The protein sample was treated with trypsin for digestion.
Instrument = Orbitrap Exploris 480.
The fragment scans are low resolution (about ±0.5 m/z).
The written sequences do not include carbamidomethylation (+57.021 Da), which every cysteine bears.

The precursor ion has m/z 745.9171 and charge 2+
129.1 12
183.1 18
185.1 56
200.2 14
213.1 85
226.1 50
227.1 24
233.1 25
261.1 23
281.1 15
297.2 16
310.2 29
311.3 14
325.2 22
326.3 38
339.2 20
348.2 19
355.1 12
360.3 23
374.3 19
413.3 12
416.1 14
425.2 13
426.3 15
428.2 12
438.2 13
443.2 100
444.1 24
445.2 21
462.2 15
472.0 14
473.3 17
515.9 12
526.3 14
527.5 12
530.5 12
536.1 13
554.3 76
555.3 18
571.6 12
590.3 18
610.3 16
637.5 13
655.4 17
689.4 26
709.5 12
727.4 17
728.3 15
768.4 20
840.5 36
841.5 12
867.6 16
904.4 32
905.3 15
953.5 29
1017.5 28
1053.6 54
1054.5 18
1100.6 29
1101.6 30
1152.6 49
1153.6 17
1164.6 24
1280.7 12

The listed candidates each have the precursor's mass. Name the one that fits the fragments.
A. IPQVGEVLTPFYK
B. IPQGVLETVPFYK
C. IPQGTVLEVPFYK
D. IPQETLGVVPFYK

It is A, IPQVGEVLTPFYK.

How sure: firm
Fragment matches:
554.3 y4
1053.6 y9
1152.6 y10
310.2 y2
1017.5 b10-NH3
689.4 y12 2+
1164.6 b11-NH3
339.2 b3
768.4 y6
183.1 a2
1054.5 y9 13C
555.3 y4 13C
655.4 y5
1153.6 y10 13C
867.6 y7
438.2 b4
129.1 y1-H2O
1280.7 y11